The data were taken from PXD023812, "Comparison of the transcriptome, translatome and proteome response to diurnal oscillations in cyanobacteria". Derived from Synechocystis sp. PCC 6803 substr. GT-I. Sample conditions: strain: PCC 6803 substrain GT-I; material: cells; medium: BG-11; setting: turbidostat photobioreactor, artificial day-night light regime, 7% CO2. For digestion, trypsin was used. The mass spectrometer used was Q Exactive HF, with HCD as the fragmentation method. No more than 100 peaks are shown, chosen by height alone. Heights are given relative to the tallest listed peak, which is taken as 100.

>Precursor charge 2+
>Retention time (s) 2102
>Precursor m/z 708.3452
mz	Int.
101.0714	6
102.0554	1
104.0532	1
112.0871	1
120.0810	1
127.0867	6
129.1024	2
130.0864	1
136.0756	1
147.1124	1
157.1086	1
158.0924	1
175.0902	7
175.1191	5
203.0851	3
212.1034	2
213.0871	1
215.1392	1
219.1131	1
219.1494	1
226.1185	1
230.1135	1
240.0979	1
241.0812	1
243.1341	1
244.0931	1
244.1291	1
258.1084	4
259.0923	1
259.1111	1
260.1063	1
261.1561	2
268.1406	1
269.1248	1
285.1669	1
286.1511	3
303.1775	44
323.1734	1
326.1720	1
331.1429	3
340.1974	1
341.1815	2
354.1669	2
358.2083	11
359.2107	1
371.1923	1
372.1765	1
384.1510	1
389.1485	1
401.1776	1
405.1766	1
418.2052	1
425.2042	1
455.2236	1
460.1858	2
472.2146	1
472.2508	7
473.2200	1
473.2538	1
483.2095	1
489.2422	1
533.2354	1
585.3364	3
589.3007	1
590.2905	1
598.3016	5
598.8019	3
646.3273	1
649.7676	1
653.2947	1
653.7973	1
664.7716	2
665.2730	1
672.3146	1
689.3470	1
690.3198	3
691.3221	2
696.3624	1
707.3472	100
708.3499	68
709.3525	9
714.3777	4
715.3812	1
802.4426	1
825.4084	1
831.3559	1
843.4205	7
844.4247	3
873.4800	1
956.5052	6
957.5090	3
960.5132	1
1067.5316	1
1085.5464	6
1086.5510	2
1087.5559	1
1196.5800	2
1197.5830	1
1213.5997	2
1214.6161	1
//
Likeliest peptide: AMQELEEINPNK, probability 99%
Calculated mass: 1414.6762 Da | Error: -0.3 ppm | Explained intensity: 48% | Cleavages seen: 10 of 11 | From protein: Spore maturation protein B (sll1677, P72784) | Residues: 128-139 | Species: Synechocystis sp. | Stretches of unproven order: A1-M2
Fragment ions:
mz,ion
101.07,Q immonium
102.06,E immonium
104.05,M immonium
129.10,y1-H2O
130.09,y1-NH3
147.11,y1
175.09,a2
203.09,b2
212.10,int NP
215.14,int EL-CO
230.11,int QE-CO
240.10,int QE-H2O
241.08,int EE-H2O
243.13,int EL
244.13,y2-NH3
258.11,int QE
259.09,int EE
259.11,int QE 13C
260.11,int MQ
261.16,y2
331.14,b3
340.20,y3-H2O
341.18,y3-NH3
354.17,int ELE-H2O
358.21,y3
359.21,y3 13C
371.19,int QEL
372.18,int ELE
389.15,int MQE
455.22,y4-NH3
460.19,b4
472.25,y4
473.25,y4 13C
585.34,y5
598.30,y10-H2O++
598.80,y10-H2O++ 13C
696.36,y6-H2O
708.35,precursor++
714.38,y6
715.38,y6 13C
825.41,y7-H2O
831.36,b7
843.42,y7
844.42,y7 13C
956.51,y8
957.51,y8 13C
1067.53,y9-H2O
1085.55,y9
1086.55,y9 13C
1087.56,y9 13C2
1196.58,y10-NH3
1197.58,y10-NH3 13C
1213.60,y10